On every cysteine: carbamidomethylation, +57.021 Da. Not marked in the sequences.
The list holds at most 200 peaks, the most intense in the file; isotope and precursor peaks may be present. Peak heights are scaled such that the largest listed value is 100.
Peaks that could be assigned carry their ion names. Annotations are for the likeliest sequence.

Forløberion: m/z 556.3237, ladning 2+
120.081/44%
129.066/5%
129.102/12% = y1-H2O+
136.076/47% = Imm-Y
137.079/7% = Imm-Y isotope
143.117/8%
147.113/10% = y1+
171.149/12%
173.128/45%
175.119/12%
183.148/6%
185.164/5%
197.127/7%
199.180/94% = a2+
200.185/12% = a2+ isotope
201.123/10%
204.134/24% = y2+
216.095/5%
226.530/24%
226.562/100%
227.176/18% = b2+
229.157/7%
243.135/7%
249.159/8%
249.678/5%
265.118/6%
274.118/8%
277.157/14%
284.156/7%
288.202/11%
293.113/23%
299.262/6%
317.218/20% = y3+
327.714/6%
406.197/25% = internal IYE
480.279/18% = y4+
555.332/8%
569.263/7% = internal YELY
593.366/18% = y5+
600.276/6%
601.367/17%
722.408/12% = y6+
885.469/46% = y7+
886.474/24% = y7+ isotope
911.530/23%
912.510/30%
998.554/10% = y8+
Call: LIYELYLGK - very high
Molecular formula: C55H86N10O14
Calculated monoisotopic mass: 1110.6325 Da
Backbone bonds with an ion: 8 of 8
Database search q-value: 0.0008
Specificity: one end was not made by the enzyme
Stretches of unproven order: none

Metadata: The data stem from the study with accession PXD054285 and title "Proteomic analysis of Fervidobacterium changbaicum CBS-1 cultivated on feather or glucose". Species sampled: Fervidobacterium changbaicum. Protease for the digest: trypsin. Instrument used: Orbitrap Exploris 480.